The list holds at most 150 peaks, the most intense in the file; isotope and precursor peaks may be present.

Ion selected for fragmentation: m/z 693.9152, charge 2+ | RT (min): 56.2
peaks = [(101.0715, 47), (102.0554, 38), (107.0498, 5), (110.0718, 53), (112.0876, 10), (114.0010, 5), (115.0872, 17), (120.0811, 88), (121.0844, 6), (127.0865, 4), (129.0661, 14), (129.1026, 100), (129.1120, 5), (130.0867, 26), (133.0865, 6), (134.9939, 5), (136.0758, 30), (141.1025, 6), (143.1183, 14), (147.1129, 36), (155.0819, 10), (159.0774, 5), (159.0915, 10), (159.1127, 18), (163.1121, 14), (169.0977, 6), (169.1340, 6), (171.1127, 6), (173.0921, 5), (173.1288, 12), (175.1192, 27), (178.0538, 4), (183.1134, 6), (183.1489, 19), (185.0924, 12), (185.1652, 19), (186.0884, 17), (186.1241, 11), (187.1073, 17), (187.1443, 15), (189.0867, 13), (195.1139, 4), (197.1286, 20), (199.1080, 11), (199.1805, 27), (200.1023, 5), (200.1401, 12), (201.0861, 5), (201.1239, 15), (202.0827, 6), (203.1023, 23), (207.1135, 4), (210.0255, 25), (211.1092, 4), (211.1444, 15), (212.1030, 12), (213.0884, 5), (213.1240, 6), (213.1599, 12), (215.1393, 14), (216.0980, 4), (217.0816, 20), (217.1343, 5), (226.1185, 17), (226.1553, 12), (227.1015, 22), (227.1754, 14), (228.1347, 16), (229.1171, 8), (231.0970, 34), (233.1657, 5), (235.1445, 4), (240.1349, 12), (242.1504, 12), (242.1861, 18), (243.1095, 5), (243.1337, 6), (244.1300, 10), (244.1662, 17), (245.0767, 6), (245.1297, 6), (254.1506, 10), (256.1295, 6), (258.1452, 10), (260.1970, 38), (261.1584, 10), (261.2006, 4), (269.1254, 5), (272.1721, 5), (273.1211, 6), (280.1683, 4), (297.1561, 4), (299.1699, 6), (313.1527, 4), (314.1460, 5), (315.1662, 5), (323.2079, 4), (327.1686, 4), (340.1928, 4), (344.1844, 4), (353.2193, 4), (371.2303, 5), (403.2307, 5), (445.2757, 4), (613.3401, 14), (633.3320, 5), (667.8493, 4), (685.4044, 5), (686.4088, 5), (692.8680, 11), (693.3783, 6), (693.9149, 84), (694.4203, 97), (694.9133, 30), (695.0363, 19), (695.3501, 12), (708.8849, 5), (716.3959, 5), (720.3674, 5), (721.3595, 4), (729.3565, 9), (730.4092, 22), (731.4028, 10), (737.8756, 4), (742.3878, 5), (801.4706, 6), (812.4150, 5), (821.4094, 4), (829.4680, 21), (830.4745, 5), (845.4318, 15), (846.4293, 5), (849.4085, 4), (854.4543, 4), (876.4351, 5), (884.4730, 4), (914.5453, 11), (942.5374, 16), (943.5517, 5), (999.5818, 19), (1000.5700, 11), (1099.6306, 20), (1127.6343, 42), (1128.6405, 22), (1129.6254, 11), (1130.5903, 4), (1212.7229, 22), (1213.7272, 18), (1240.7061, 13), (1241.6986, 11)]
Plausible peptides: {"AGANFLRVIGQIK": "high"}
Mods: none; Chemical formula: C63H107N19O16; Monoisotopic mass: 1385.8143 Da; Precursor error: +1.1 ppm; Explained intensity: 41%; Order taken from the database: A1-G2, F5-R7
Explained peaks: a2 = 101.0715, immonium R-NH3 = 112.0876, immonium F = 120.0811, immonium F isotope = 121.0844, b2 = 129.0661, y1-H2O = 129.1026, immonium R = 129.1120, y1-NH3 = 130.0867, y1 = 147.1129, b3 = 200.1023, y2-H2O = 242.1861, internal GAN = 243.1095, y2 = 260.1970, y2 isotope = 261.2006, internal IGQ = 299.1699, b4 = 314.1460, y3-NH3 = 371.2303, y4 = 445.2757, precursor-NH3²⁺ = 685.4044, precursor²⁺ = 693.9149, precursor²⁺ isotope = 694.4203, b7 = 730.4092, a8 = 801.4706, b8 = 829.4680, b8 isotope = 830.4745, b9 = 942.5374, b10 = 999.5818, a11 = 1099.6306, b11 = 1127.6343, b11 isotope = 1128.6405, a12 = 1212.7229, a12 isotope = 1213.7272, b12 = 1240.7061, b12 isotope = 1241.6986

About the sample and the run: Cleaved with trypsin. These are HCD spectra acquired on Q Exactive HF.